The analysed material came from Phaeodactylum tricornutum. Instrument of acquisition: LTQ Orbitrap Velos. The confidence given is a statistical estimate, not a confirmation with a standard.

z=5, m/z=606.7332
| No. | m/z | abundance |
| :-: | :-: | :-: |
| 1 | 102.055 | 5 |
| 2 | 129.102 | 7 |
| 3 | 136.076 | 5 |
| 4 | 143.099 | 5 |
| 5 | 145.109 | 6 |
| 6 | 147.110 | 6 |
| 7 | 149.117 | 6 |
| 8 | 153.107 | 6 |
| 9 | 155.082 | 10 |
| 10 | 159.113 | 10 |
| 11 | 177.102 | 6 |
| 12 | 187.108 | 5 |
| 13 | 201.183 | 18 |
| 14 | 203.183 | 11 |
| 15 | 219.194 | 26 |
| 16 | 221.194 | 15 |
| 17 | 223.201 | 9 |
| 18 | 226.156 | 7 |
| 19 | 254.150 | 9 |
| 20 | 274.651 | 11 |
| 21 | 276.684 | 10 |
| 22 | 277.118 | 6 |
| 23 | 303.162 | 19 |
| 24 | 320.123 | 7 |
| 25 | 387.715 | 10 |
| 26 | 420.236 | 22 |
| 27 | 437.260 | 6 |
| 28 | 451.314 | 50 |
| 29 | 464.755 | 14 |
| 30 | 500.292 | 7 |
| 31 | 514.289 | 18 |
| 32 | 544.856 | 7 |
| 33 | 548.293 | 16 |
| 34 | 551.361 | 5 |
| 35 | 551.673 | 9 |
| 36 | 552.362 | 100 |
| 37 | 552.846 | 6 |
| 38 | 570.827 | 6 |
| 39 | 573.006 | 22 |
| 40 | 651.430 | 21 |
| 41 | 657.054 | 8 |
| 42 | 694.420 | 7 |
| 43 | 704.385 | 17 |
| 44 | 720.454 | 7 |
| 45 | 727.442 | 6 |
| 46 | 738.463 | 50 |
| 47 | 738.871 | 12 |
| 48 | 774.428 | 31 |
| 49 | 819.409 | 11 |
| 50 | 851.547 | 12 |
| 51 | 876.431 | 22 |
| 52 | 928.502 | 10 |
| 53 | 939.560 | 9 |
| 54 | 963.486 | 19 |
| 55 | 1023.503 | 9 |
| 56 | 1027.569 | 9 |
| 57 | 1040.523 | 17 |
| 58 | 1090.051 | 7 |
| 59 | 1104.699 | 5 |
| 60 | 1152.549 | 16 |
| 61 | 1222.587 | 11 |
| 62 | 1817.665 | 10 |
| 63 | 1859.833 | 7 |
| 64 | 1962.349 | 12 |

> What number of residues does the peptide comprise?
Number of residues: 20.

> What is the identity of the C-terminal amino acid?
Lysine, K.

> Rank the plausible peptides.
[iTRAQ8plex]-DQGVDGFEPK[iTRAQ8plex]EDPGVISVTK[iTRAQ8plex]
Conf.: secure, 99%
Lower-ranked matches: n/a

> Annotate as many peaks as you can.
451.314: y1; 552.362: y2; 276.684: y2++; 651.430: y3; 738.463: y4; 851.547: y5; 1104.699: y8; 552.846: y8++; 939.560: y12++; 420.236: b1; 548.293: b2; 704.385: b4; 819.409: b5; 876.431: b6; 1023.503: b7; 1152.549: b8; 963.486: b12++; 1040.523: b14++; 1090.051: b15++; 720.454: y4-H2O; 155.082: int. PG; 159.113: int. SV-CO; 187.108: int. SV; 254.150: int. PGV; 277.118: int. FE; 320.123: int. DGF; 774.428: int. PK[iTRAQ8plex]ED; 928.502: int. PK[iTRAQ8plex]EDPG; 102.055: imm E

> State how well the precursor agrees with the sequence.
By calculation the m/z is 606.7370, which means an error of -6.2 ppm.

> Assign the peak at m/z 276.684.
m/z 276.684 is identified as y2++, representing the last 2 residues (TK), charge 2+.

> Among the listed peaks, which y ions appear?
y1, y2, y3, y4, y5, y8 and y12.

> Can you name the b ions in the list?
b1, b2, b4, b5, b6, b7, b8, b12, b14 and b15.